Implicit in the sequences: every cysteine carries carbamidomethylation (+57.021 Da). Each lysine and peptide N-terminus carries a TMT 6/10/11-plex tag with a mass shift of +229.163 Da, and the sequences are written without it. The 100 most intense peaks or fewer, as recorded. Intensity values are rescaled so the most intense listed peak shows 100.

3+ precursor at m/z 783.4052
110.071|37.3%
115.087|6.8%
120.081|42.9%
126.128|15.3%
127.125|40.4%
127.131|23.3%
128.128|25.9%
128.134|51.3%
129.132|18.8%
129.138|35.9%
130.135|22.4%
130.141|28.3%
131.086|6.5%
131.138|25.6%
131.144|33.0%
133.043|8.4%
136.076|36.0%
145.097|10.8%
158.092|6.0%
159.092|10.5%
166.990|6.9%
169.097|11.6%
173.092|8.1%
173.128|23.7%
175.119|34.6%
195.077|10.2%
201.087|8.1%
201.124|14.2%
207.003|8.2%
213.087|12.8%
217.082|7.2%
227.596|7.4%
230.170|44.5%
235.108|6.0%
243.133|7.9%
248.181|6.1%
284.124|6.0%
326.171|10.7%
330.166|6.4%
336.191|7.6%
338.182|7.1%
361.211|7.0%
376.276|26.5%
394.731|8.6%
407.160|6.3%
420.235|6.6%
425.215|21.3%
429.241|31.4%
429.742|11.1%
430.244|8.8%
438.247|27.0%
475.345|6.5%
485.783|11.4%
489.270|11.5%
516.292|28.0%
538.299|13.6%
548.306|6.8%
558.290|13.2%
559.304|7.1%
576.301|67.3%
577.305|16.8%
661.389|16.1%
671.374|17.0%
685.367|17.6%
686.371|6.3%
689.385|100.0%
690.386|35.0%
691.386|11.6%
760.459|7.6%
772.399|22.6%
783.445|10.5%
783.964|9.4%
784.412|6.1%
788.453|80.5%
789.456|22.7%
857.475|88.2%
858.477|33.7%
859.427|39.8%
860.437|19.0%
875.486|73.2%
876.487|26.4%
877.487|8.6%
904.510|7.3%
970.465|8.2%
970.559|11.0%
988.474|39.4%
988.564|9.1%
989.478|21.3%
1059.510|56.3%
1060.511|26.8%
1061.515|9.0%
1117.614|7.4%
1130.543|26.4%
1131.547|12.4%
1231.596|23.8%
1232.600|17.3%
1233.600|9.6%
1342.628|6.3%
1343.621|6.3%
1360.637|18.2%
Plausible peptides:
1. MGASLVSIETAAESSFLSYR	99%
PTMs: only the fixed ones; Monoisotopic mass: 2347.1933 Da; Mass error: +0.2 ppm; Bond coverage: 18 of 19; From protein: Macrophage mannose receptor 1 (Mrc1, Q61830); Measured neutral mass: 2347.194 Da; Stretches of unproven order: G2-A3
Peak assignments: imm F = 120.08 | reporter ion = 126.13 | reporter ion = 127.13 | reporter ion = 127.13 | reporter ion = 128.13 | reporter ion = 128.13 | reporter ion = 129.13 | reporter ion = 129.14 | reporter ion = 130.14 | reporter ion = 130.14 | reporter ion = 131.14 | reporter ion = 131.14 | imm Y = 136.08 | internal TA-CO = 145.10 | y1-NH3 = 158.09 | internal TA = 173.09 | internal SL-CO = 173.13 | y1 = 175.12 | internal AE = 201.09 | internal SL = 201.12 | internal ES = 217.08 | tag ion = 230.17 | internal SF = 235.11 | internal IE = 243.13 | internal SIE = 330.17 | y2 = 338.18 | b1 = 361.21 | y3 = 425.22 | b3 = 489.27 | y4 = 538.30 | a4 = 548.31 | b4-H2O = 558.29 | b4 = 576.30 | b4 M+1 = 577.31 | a5 = 661.39 | b5-H2O = 671.37 | y5 = 685.37 | y5 M+1 = 686.37 | b5 = 689.39 | b5 M+1 = 690.39 | b5 M+2 = 691.39 | a6 = 760.46 | y6 = 772.40 | b6 = 788.45 | b6 M+1 = 789.46 | b7-H2O = 857.48 | b7-H2O M+1 = 858.48 | y7 = 859.43 | y7 M+1 = 860.44 | b7 = 875.49 | b7 M+1 = 876.49 | b7 M+2 = 877.49 | y8-H2O = 970.47 | b8-H2O = 970.56 | y8 = 988.47 | b8 = 988.56 | y8 M+1 = 989.48 | y9 = 1059.51 | y9 M+1 = 1060.51 | y9 M+2 = 1061.52 | b9 = 1117.61 | y10 = 1130.54 | y10 M+1 = 1131.55 | y11 = 1231.60 | y11 M+1 = 1232.60 | y11 M+2 = 1233.60 | y12-H2O = 1342.63 | y12-NH3 = 1343.62 | y12 = 1360.64

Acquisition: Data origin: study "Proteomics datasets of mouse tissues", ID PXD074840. Organism: Mus musculus. Recorded for this sample: strain: C57BL/6N; sex: male and female mixed in TMT set. Proteins were subjected to digestion with trypsin. Spectra from Orbitrap Exploris 240, fragmentation method HCD.